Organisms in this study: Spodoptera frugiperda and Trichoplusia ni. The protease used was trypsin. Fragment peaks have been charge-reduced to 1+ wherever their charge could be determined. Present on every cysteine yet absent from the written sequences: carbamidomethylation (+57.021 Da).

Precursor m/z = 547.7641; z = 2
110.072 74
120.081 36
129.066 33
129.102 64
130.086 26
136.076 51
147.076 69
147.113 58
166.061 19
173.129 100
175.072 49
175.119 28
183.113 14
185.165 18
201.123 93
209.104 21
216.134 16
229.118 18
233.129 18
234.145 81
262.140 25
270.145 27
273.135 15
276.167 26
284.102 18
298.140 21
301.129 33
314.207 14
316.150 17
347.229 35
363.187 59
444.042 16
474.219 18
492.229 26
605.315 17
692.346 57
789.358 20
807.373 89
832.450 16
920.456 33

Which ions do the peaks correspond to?
129.102,y1-H2O
130.086,y1-NH3
147.076,a2
147.113,y1
175.072,b2
262.140,y2
270.145,b3-H2O
298.140,SLD-H2O internal
316.150,SLD internal
363.187,y3
474.219,y4-H2O
492.229,y4
605.315,y5
692.346,y6
789.358,y7-H2O
807.373,y7
920.456,y8

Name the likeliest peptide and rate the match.
SSLDSLETDK - 0.99